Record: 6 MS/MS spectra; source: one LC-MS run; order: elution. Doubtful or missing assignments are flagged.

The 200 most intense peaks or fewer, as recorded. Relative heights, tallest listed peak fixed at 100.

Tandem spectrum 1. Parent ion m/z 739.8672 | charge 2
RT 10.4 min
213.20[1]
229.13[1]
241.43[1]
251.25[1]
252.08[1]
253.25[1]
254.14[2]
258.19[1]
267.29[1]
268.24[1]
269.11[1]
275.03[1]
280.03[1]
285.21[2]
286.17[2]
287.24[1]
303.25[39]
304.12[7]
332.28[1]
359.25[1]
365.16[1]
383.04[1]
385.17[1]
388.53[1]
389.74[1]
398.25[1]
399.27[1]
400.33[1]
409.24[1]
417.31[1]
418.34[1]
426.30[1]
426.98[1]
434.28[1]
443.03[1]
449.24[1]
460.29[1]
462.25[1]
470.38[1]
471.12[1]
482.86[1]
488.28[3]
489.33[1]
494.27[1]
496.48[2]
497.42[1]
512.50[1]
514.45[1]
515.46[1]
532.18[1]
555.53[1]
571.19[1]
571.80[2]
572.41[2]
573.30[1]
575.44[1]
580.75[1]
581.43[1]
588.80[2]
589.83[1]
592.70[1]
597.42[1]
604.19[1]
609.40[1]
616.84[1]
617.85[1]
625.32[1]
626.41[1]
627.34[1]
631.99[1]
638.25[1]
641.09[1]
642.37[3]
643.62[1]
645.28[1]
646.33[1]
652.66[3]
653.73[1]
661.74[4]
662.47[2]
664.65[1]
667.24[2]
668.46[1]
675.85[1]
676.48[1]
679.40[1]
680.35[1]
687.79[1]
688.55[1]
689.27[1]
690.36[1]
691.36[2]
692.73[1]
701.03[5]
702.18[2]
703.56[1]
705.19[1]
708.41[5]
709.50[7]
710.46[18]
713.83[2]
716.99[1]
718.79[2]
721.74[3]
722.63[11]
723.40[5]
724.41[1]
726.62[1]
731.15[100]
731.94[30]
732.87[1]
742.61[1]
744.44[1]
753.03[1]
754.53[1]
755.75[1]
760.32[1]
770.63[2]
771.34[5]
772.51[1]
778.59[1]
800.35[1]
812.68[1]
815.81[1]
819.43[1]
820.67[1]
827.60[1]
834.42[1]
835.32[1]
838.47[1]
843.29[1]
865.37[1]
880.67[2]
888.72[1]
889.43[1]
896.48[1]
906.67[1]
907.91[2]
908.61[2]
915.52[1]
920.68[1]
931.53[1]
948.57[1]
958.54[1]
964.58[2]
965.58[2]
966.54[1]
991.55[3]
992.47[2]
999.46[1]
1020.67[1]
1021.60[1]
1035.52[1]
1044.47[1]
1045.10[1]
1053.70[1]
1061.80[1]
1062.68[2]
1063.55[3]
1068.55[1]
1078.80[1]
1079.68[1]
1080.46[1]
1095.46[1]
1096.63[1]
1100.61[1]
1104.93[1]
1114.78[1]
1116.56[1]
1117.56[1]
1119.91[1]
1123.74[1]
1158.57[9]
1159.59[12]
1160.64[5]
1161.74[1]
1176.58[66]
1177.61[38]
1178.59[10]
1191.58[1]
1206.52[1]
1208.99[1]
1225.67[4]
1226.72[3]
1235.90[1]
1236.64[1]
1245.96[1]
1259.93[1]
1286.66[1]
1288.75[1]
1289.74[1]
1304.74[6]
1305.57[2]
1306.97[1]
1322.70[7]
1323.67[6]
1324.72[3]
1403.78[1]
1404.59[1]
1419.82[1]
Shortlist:
1. RPYAPGQHGPN[Deamidated]QR [0.99]
PTMs: deamidation on N11
Fragment assignments: 254.14 = b2, 285.21 = y2-H2O, 303.25 = y2, 488.28 = b4, 489.33 = b4 13C, 642.37 = b6, 691.36 = y6-H2O, 709.50 = y6, 731.15 = precursor-H2O 2+, 770.63 = b7, 964.58 = b9, 991.55 = y9, 992.47 = y9 13C, 1062.68 = y10, 1158.57 = b11-H2O, 1159.59 = b11-NH3, 1160.64 = b11-NH3 13C, 1176.58 = b11, 1177.61 = b11 13C, 1225.67 = y11, 1226.72 = y11 13C, 1304.74 = b12, 1305.57 = b12 13C, 1322.70 = y12, 1323.67 = y12 13C

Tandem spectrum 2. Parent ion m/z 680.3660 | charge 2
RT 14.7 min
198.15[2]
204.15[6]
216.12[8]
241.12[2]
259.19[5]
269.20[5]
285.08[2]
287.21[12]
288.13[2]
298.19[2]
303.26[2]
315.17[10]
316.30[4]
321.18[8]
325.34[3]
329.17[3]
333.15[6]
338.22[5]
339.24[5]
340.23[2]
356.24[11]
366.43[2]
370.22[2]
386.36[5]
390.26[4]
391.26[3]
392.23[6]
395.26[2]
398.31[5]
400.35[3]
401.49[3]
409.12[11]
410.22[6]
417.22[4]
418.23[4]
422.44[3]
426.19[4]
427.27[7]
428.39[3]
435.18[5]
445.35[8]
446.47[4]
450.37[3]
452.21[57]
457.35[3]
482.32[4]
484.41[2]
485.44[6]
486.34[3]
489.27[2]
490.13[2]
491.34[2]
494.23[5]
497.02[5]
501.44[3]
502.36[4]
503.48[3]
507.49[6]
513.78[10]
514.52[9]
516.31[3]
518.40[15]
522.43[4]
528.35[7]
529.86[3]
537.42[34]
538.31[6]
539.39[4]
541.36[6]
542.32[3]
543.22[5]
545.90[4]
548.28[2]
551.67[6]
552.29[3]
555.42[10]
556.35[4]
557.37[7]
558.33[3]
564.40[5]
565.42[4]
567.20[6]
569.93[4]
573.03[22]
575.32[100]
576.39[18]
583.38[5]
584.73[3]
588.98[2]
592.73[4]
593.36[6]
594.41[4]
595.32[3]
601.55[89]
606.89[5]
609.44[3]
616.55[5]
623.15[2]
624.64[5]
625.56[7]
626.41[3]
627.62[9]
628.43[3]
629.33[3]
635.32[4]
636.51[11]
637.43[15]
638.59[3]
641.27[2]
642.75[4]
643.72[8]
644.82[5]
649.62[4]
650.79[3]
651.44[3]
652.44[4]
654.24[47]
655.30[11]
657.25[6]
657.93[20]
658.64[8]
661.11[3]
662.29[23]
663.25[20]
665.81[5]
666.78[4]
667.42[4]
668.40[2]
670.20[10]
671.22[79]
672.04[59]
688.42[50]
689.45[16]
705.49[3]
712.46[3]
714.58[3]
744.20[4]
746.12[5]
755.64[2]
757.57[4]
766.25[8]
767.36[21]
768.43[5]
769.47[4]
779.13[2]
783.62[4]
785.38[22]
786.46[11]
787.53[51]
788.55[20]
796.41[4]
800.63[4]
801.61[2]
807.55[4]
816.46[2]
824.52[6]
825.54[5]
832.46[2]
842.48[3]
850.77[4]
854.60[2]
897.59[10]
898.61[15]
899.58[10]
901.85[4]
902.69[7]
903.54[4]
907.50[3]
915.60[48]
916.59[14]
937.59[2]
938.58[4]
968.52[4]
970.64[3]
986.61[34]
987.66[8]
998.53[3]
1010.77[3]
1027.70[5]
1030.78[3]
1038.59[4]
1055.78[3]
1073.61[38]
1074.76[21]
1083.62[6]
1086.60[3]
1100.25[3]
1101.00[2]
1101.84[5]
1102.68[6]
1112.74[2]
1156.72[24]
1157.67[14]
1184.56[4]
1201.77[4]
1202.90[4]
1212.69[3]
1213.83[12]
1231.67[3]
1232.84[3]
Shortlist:
1. SAGASAQVLGK[Carbamidomethyl]EGK [0.70]
Fragment assignments: 198.15 = b3-H2O, 204.15 = y2, 216.12 = b3, 287.21 = b4, 315.17 = y3-H2O, 333.15 = y3, 356.24 = b5-H2O, 514.52 = b11 2+, 518.40 = y4, 537.42 = y10 2+, 573.03 = y11 2+ or b7, 575.32 = y5, 576.39 = y5 13C, 601.55 = y12 2+, 671.22 = precursor-H2O 2+, 688.42 = y6, 689.45 = y6 13C, 767.36 = b9-H2O, 785.38 = b9, 786.46 = b9 13C, 787.53 = y7, 788.55 = y7 13C, 842.48 = b10, 897.59 = y8-H2O, 898.61 = y8-NH3, 899.58 = y8-NH3 13C, 915.60 = y8, 916.59 = y8 13C, 986.61 = y9, 987.66 = y9 13C, 1073.61 = y10, 1074.76 = y10 13C, 1156.72 = b12, 1157.67 = b12 13C, 1213.83 = b13

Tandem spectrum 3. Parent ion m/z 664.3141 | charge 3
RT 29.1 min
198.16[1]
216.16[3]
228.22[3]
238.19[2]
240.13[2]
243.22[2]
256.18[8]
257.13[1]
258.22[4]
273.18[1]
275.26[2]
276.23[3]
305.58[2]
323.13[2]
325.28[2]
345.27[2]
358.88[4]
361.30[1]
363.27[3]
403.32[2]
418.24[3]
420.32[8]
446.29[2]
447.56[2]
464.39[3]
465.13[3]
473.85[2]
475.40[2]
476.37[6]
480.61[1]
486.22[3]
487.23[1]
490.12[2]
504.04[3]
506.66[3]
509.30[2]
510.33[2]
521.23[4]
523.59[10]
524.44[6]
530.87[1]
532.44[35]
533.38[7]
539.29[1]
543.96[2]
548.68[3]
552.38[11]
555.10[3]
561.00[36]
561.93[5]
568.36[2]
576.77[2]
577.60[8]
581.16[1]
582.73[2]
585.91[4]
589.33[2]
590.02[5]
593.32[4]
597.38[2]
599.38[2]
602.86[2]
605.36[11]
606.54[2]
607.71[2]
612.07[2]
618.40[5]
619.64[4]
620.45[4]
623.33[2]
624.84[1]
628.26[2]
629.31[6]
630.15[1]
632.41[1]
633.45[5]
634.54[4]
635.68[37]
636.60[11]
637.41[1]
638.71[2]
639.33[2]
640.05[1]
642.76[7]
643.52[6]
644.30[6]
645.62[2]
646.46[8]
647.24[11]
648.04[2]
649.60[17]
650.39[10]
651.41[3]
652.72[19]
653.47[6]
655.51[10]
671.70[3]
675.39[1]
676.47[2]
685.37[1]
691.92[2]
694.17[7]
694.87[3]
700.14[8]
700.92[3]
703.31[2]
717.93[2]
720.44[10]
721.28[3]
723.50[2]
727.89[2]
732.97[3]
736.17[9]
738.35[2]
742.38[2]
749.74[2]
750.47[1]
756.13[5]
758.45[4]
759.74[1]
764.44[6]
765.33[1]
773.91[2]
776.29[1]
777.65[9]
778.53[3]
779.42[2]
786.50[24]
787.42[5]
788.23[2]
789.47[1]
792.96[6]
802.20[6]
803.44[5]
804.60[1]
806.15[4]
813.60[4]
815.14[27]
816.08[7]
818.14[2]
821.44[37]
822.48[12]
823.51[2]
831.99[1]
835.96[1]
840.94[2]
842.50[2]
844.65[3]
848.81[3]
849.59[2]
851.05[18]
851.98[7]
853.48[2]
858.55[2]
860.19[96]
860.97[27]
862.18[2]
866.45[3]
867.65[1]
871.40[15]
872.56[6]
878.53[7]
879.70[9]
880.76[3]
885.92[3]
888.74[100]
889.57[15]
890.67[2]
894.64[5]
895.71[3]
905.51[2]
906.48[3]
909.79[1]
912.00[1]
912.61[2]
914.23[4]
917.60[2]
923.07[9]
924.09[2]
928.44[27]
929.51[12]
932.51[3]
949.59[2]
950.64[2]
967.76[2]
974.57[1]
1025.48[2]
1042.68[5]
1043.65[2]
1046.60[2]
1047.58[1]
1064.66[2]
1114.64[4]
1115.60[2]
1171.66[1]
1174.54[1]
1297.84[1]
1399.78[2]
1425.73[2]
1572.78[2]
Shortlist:
1. [Carbamidomethyl]-SKFTEYDNKTDESIEK [0.35]
2. SKFTEYD[Carbamidomethyl]NKTDESIEK [0.10]
3. SK[Carbamidomethyl]FTEYDNKTDESIEK [0.10]
Same sequence; the site is what is uncertain.
Fragment assignments, taking the likeliest candidate: 256.18 = b2-NH3, 258.22 = y2-H2O, 276.23 = y2, 420.32 = b3, 475.40 = y8 2+, 476.37 = y4, 521.23 = b4, 532.44 = y9 2+, 585.91 = b9 2+, 605.36 = y5, 606.54 = y5 13C, 703.31 = y6-NH3, 720.44 = y6, 721.28 = y6 13C, 736.17 = y12 2+, 758.45 = b12 2+, 786.50 = y13 2+, 821.44 = y7, 822.48 = y7 13C, 851.05 = y14-H2O 2+, 860.19 = y14 2+, 923.07 = b15 2+, 928.44 = b7, 929.51 = b7 13C, 949.59 = y8, 950.64 = y8 13C

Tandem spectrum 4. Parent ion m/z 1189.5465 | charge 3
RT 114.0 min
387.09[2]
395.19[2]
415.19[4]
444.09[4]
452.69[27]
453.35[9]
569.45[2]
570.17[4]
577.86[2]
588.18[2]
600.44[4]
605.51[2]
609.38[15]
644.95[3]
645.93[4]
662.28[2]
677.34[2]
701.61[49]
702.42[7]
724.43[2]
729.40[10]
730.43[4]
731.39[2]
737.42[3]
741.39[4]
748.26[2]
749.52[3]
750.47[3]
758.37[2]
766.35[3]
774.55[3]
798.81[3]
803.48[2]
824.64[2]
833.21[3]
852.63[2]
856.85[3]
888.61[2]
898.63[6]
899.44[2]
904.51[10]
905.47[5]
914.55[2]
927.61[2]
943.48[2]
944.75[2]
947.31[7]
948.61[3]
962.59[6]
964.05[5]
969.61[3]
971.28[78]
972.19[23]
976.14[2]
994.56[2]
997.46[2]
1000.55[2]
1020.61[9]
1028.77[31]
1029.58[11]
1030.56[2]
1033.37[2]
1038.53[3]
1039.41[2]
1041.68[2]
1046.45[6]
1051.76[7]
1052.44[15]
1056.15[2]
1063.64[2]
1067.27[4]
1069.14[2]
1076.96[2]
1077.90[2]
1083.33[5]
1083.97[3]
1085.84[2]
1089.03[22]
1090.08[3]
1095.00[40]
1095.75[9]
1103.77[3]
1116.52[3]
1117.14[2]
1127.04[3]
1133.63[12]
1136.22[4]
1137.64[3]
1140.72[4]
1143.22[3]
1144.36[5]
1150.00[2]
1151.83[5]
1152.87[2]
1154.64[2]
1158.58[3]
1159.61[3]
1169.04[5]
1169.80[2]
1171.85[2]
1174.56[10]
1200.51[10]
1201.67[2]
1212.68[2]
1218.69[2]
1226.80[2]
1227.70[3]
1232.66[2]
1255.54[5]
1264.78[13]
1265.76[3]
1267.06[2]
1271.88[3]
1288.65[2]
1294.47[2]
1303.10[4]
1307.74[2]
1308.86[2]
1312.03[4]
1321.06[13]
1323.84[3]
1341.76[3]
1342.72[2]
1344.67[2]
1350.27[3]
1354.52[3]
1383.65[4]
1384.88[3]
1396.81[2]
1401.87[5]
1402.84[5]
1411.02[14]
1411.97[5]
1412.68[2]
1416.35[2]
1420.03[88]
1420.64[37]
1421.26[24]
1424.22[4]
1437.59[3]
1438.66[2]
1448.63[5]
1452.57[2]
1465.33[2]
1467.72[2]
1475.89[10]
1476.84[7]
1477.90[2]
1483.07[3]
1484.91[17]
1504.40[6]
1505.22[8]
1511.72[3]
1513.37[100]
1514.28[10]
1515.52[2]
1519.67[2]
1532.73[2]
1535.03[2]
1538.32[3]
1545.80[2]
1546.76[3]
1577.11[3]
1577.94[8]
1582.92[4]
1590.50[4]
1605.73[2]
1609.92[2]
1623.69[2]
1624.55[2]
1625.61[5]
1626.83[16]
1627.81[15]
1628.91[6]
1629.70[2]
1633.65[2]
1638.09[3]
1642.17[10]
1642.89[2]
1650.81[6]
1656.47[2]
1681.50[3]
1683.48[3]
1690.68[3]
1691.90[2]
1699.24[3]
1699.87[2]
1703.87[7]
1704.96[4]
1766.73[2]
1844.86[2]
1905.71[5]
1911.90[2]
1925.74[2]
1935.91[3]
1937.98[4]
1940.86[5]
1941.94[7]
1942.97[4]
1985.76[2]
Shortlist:
1. [Carbamidomethyl]-LDEKGEPTLELNDDGGYFDLAPTDLGENC[Carbamidomethyl]RR [0.30]
Fragment assignments: 415.19 = b3, 452.69 = y7 2+, 600.44 = b5, 609.38 = y10 2+, 701.61 = y12 2+, 729.40 = b6, 730.43 = b6 13C, 904.51 = y7, 905.47 = y7 13C, 971.28 = y17 2+, 1028.77 = y18 2+, 1095.00 = y29 3+, 1200.51 = y10-NH3, 1201.67 = y10-NH3 13C, 1321.06 = y23 2+, 1411.02 = y25-H2O 2+ or y25-NH3 2+, 1420.03 = y25 2+, 1511.72 = b13, 1626.83 = b14, 1627.81 = b14 13C, 1940.86 = y17, 1941.94 = y17 13C

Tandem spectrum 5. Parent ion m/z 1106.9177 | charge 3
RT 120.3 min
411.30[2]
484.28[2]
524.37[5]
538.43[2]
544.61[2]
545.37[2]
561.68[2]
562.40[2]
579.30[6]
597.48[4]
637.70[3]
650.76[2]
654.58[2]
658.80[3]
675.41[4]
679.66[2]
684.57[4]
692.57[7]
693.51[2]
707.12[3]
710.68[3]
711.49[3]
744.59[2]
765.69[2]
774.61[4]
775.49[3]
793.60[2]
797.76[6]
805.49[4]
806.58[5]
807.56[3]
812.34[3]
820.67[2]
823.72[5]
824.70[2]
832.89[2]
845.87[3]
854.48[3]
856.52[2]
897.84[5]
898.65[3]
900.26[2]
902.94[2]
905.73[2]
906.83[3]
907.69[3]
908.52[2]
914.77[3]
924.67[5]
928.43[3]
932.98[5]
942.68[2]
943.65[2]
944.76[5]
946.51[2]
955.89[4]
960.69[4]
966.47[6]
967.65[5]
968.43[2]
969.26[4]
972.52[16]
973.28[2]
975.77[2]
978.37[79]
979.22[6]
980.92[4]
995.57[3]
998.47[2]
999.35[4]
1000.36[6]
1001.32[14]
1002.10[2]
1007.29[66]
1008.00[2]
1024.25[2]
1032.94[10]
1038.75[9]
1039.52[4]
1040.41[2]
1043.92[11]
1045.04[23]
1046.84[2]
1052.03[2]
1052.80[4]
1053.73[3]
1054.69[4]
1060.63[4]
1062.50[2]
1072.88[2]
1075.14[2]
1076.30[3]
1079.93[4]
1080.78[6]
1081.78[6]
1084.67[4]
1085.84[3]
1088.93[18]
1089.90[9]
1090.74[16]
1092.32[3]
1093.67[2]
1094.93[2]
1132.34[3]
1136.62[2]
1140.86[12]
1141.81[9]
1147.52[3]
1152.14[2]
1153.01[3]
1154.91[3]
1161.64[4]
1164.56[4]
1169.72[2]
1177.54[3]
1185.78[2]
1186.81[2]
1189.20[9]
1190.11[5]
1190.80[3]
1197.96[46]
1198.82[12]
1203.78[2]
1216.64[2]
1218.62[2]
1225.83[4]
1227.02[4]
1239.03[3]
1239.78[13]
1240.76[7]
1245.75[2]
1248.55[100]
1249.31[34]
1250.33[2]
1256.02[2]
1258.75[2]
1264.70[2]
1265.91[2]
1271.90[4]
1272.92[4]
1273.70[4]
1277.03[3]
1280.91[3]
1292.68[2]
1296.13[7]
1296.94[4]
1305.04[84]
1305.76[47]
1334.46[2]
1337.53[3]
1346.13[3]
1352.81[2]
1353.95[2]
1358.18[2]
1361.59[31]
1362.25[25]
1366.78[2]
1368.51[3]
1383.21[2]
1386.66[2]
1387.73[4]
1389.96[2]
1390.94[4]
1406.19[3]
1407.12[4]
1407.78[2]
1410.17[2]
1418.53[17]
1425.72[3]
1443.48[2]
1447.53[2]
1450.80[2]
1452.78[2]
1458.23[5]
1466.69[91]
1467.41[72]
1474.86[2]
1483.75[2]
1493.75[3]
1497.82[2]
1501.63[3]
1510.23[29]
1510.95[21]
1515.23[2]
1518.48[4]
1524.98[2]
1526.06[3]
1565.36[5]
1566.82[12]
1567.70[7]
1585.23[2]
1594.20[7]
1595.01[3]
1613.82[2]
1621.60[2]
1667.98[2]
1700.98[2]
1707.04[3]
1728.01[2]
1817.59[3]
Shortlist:
1. SVISPIIITNTDQAASINIYDEN[Deamidated]AVIKGETK [0.75]
2. SVISPIIITNTDQAASIN[Deamidated]IYDENAVIKGETK [0.15]
Same sequence; the site is what is uncertain.
Fragment assignments, taking the likeliest candidate: 484.28 = b5, 597.48 = b6, 675.41 = y6, 774.61 = y7, 972.52 = y27-H2O 3+ or y27-NH3 3+, 978.37 = y27 3+, 1001.32 = y28-H2O 3+, 1007.29 = y28 3+, 1032.94 = y19 2+, 1038.75 = b10, 1045.04 = y29 3+, 1090.74 = y20 2+, 1140.86 = y21 2+, 1189.20 = y22-H2O 2+, 1197.96 = y22 2+, 1239.78 = y23-H2O 2+, 1248.55 = y23 2+, 1305.04 = y24 2+, 1361.59 = y25 2+, 1418.53 = y26 2+, 1466.69 = y27 2+, 1510.23 = y28 2+, 1566.82 = y29 2+

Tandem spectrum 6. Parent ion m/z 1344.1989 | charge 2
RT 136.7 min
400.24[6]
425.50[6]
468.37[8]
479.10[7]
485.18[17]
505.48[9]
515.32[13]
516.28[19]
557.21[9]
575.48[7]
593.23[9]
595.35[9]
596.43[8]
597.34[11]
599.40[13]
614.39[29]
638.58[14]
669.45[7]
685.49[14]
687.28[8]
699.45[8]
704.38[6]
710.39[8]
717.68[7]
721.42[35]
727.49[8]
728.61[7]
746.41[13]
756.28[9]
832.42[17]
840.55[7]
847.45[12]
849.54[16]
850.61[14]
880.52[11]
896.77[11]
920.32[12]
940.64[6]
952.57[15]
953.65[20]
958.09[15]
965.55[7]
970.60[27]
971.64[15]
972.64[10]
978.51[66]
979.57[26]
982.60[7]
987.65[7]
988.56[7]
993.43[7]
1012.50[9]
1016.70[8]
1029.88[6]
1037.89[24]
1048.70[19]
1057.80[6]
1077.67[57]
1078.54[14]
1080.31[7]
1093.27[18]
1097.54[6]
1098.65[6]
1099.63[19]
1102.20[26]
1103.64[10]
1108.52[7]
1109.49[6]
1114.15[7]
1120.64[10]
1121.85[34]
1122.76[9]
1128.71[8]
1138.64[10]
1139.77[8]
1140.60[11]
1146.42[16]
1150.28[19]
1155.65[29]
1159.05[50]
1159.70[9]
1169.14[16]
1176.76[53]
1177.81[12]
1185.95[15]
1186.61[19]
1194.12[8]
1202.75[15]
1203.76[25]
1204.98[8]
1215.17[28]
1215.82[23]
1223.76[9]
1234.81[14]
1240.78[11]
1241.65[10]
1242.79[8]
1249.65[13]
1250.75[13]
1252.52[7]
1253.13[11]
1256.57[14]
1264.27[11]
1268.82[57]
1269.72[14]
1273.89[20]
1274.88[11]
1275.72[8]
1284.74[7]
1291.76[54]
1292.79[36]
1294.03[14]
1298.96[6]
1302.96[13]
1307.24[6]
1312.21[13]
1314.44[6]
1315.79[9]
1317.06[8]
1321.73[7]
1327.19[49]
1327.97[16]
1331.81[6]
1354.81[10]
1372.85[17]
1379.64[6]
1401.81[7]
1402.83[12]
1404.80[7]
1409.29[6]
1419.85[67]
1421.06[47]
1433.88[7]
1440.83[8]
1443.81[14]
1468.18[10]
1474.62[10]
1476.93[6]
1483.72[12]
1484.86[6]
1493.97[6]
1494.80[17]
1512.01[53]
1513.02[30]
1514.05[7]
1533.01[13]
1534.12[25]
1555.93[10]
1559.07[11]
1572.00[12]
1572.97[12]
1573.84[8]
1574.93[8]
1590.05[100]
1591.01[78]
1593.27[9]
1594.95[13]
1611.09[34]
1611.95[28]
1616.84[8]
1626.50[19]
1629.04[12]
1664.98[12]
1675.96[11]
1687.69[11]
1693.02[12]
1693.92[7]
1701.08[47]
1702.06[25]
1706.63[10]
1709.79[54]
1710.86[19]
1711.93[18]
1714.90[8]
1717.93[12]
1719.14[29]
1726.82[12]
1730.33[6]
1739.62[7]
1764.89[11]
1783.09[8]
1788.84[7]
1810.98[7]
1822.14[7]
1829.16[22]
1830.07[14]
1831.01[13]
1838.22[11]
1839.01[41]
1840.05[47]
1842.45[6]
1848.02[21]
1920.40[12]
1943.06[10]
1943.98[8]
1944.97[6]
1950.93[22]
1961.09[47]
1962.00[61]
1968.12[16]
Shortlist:
1. [Carbamidomethyl]-SNILELNEQGIKDVVEQQFEVAK [0.60]
Fragment assignments: 468.37 = b4-NH3, 485.18 = b4, 575.48 = y5-H2O, 597.34 = b5-NH3, 614.39 = b5, 699.45 = a6, 704.38 = y6-NH3, 710.39 = b6-NH3 or y12 2+, 721.42 = y6, 727.49 = b6, 849.54 = y7, 952.57 = b8-H2O, 953.65 = b8-NH3, 970.60 = b8, 971.64 = b8 13C, 978.51 = y8, 979.57 = y8 13C, 1037.89 = y18 2+, 1077.67 = y9, 1078.54 = y9 13C, 1121.85 = b19 2+, 1138.64 = b10-NH3, 1139.77 = b10-NH3 13C, 1155.65 = b10, 1159.05 = y20 2+, 1159.70 = y10-NH3, 1176.76 = y10, 1177.81 = y10 13C, 1250.75 = b11-H2O, 1268.82 = b11, 1269.72 = b11 13C, 1291.76 = y11, 1292.79 = y11 13C, 1401.81 = y12-H2O, 1419.85 = y12, 1493.97 = b13-H2O, 1494.80 = b13-NH3, 1512.01 = b13, 1513.02 = b13 13C, 1533.01 = y13, 1590.05 = y14, 1591.01 = y14 13C, 1611.09 = b14, 1611.95 = b14 13C, 1693.02 = b15-NH3, 1693.92 = b15-NH3 13C, 1709.79 = b15, 1710.86 = b15 13C, 1717.93 = y15, 1822.14 = b16-NH3, 1839.01 = b16, 1840.05 = b16 13C, 1961.09 = y17, 1962.00 = y17 13C

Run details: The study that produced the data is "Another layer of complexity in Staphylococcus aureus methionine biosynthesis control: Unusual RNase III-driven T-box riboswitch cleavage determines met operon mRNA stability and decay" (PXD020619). The origin of the sample is Staphylococcus aureus subsp. aureus str. Newman. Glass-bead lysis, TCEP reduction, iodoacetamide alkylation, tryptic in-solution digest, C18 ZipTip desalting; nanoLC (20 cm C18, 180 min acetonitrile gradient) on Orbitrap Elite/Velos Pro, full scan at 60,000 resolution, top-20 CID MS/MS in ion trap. The sample: strain: Newman; material: cells; medium: chemically defined medium without methionine; treatment: methionine addition after methionine deprivation; dose: 10 mM methionine; time: 240 min after methionine addition; method: Orbitrap Elite, label-free. The proteins underwent trypsin digestion. Acquired with CID fragmentation. Fragment masses are of low resolution, good to about 0.5 m/z.